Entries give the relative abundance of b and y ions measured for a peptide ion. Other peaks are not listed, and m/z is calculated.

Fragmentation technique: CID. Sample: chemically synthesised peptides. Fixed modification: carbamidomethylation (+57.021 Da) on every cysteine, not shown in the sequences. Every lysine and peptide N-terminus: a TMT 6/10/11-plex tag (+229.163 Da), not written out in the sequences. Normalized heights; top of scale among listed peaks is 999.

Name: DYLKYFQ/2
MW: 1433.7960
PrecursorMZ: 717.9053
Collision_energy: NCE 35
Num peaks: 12
345.197 170 b1
489.805 370 b4(2+)
508.260 110 b2
571.337 480 b5(2+)
621.345 110 b3
644.871 999 b6(2+)
814.466 130 y4
927.550 110 y5
978.602 50 b4
1090.613 180 y6
1141.666 30 b5
1288.734 20 b6

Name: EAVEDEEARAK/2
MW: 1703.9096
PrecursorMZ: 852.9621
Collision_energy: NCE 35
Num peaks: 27
359.213 200 b1
376.276 70 y1
402.250 50 y5(2+)
430.250 180 b2
447.313 110 y2
466.772 140 y6(2+)
524.285 50 y7(2+)
529.318 120 b3
603.414 40 y3
629.809 110 b9(2+)
638.341 20 y9(2+)
658.361 250 b4
665.328 30 b10(2+)
673.859 300 y10(2+)
674.451 949 y4
773.388 999 b5
803.494 360 y5
902.430 180 b6
932.536 689 y6
1031.473 519 b7
1047.563 250 y7
1102.510 30 b8
1176.606 160 y8
1258.611 80 b9
1275.674 150 y9
1329.648 90 b10
1346.711 190 y10

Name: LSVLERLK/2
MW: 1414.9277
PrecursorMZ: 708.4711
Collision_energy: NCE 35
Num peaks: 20
343.254 999 b1
376.276 370 y1
387.755 10 y4(2+)
430.286 340 b2
444.297 30 y5(2+)
464.295 220 b6(2+)
489.360 240 y2
493.832 40 y6(2+)
520.837 30 b7(2+)
529.355 400 b3
537.348 80 y7(2+)
642.439 240 b4
645.461 569 y3
771.481 500 b5
774.503 130 y4
887.588 250 y5
927.582 210 b6
986.656 130 y6
1040.667 140 b7
1073.688 579 y7

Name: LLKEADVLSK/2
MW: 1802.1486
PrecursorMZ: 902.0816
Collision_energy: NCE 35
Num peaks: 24
343.254 70 b1
376.276 130 y1
456.338 60 b2
463.308 180 y2
564.855 150 b6(2+)
576.392 160 y3
614.389 40 b7(2+)
670.931 50 b8(2+)
674.416 100 y8(2+)
675.460 839 y4
714.447 30 b9(2+)
730.958 200 y9(2+)
790.487 140 y5
813.596 190 b3
861.524 220 y6
942.639 190 b4
990.567 180 y7
1013.676 80 b5
1128.703 999 b6
1227.771 180 b7
1340.855 210 b8
1347.825 120 y8
1427.887 80 b9
1460.909 110 y9

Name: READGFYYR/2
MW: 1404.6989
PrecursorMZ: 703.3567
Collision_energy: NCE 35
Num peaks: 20
324.661 29 y4(2+)
338.182 143 y2
351.193 171 b4(2+)
386.271 999 b1
453.238 57 b6(2+)
501.246 228 y3
510.725 114 y8(2+)
515.314 485 b2
534.769 228 b7(2+)
586.351 828 b3
616.301 628 b8(2+)
648.314 228 y4
705.336 400 y5
758.399 57 b5
820.362 228 y6
891.400 428 y7
905.468 143 b6
1020.442 828 y8
1068.531 257 b7
1231.594 885 b8

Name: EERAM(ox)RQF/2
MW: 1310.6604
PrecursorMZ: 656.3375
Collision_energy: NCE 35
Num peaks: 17
294.145 20 y2
359.213 440 b1
412.713 70 y6(2+)
431.718 50 b5(2+)
450.246 60 y3
477.235 999 y7(2+)
488.255 539 b2
509.769 579 b6(2+)
573.798 490 b7(2+)
597.281 70 y4
644.357 100 b3
668.318 70 y5
715.394 50 b4
824.420 220 y6
862.429 50 b5
953.462 270 y7
1018.530 30 b6

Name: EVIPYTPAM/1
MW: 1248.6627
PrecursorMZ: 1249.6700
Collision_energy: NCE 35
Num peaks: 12
359.213 70 b1
419.196 10 y4
458.281 300 b2
571.365 999 b3
668.418 40 b4
679.312 130 y6
792.396 50 y7
831.481 270 b5
891.464 10 y8
932.529 949 b6
1029.582 10 b7
1100.619 150 b8

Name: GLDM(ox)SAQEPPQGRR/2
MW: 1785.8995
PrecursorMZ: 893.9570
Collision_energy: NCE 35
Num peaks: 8
515.303 699 b3
516.300 100 y4
636.809 400 y11(2+)
710.406 999 y6
839.448 300 y7
1077.508 799 b8
1272.611 400 y11
1612.795 200 b13

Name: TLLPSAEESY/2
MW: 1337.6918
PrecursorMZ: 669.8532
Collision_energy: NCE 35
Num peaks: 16
269.113 122 y2
331.218 24 b1
398.156 73 y3
444.302 98 b2
527.198 98 y4
557.386 999 b3
598.235 24 y5
654.439 49 b4
741.471 49 b5
782.320 682 y7
812.508 219 b6
895.404 73 y8
941.551 195 b7
1008.488 49 y9
1070.593 317 b8
1157.625 49 b9

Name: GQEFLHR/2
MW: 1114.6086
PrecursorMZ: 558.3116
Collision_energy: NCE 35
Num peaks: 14
175.119 330 y1
287.192 60 b1
312.178 70 y2
351.190 10 y5(2+)
415.250 120 b2
425.262 60 y3
471.256 290 b6(2+)
544.293 589 b3
572.330 450 y4
691.361 480 b4
701.373 110 y5
804.445 999 b5
829.432 60 y6
941.504 669 b6

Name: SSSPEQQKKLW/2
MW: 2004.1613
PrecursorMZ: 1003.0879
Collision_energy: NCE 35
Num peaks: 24
317.202 20 b1
404.234 50 b2
491.266 90 b3
580.881 10 y5(2+)
588.319 20 b4
644.911 100 y6(2+)
665.872 30 b8(2+)
675.439 80 y3
709.432 10 y7(2+)
717.362 160 b5
757.958 240 y8(2+)
801.474 100 y9(2+)
844.501 879 b9(2+)
845.420 160 b6
901.043 999 b10(2+)
973.479 90 b7
1032.697 90 y4
1160.756 80 y5
1288.814 120 y6
1330.737 80 b8
1417.857 20 y7
1514.910 210 y8
1601.942 40 y9
1688.974 40 y10

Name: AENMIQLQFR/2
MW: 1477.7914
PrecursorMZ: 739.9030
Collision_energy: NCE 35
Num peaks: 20
301.207 240 b1
322.187 80 y2
402.740 160 y6(2+)
430.250 460 b2
450.246 140 y3
468.260 10 y7(2+)
544.293 440 b3
563.330 240 y4
589.803 10 y9(2+)
675.333 999 b4
691.389 330 y5
788.417 709 b5
804.473 330 y6
916.476 989 b6
935.513 290 y7
1029.560 480 b7
1049.556 689 y8
1157.619 420 b8
1178.599 460 y9
1304.687 240 b9

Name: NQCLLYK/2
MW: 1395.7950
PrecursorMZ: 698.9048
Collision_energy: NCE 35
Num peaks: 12
344.213 360 b1
376.276 639 y1
472.272 310 b2
539.339 999 y2
632.302 440 b3
652.423 619 y3
745.386 549 b4
765.507 360 y4
858.471 809 b5
925.538 450 y5
1021.534 400 b6
1053.596 230 y6

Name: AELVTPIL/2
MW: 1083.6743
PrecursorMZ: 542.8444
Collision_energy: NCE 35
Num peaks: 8
245.186 10 y2
301.207 10 b1
342.239 669 y3
430.250 190 b2
443.286 250 y4
642.402 300 b4
743.450 999 b5
953.587 50 b7